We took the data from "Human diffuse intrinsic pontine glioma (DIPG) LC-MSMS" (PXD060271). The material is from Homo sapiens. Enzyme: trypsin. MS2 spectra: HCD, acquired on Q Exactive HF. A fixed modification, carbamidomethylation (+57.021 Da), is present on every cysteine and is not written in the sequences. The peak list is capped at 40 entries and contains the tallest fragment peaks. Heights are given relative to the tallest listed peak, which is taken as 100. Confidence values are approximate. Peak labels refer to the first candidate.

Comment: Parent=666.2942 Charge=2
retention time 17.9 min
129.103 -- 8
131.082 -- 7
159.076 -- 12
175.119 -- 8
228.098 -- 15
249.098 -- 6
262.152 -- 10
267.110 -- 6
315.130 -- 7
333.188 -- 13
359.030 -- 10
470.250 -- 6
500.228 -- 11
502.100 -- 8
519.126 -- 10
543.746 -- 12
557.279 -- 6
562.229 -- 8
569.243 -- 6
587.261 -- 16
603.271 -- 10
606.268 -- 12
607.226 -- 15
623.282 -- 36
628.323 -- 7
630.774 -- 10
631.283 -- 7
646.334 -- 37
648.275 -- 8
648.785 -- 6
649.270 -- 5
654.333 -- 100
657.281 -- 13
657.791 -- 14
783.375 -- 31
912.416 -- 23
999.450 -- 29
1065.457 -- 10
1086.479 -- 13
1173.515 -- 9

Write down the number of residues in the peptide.
A total of 13 residues.

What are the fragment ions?
a2 (131.082); b2 (159.076); y1 (175.119); b3-H2O (228.098); y2 (262.152); b4-H2O (315.130); y3 (333.188); y4 (470.250); y9(2+) (500.228); y10(2+) (543.746); y5 (557.279); y11(2+) (587.261); y12(2+) (630.774); y6 (654.333); y7 (783.375); y8 (912.416); y9 (999.450); y10 (1086.479); y11 (1173.515)

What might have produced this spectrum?
ASSSSEEPSHASR (99%)

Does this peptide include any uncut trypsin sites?
It has none.

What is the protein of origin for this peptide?
DNA repair protein XRCC2 (XRCC2, O43543), residues 202 to 214.

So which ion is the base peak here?
The ion y6 gives the peak at m/z 654.333; it corresponds to the last 6 residues (PSHASR), charge 1+.